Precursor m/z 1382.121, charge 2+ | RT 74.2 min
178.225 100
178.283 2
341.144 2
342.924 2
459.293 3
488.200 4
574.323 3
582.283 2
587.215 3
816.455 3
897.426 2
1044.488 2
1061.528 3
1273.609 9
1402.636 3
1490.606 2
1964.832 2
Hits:
- ETQELAKDEDMAEPDNMEIDAQIK (0.90)
Molecular formula: C113H183N29O47S2
Calculated monoisotopic mass: 2762.2263 Da
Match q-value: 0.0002
Residues the ladder does not order: E1-E4, L5-E9, D10-A12, P14-D15, N16-M17, E18-I19, A21-K24
What each peak is:
* 459.293 = y4
* 574.323 = y5
* 816.455 = y7
* 1061.528 = y9
* 1273.609 = y11
* 1402.636 = y12
* 488.200 = b4
* 1044.488 = b9
* 341.144 = b3-H2O
* 897.426 = b8-H2O
* 587.215 = int(PDNME)

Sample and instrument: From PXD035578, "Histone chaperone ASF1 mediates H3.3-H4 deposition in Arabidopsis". Sample origin: Arabidopsis thaliana. Conditions of this sample: strain: Col-0; method: IP-MS, 140 min gradient, Orbitrap. The peptides come from proteins digested with trypsin. MS2 fragmentation method: HCD.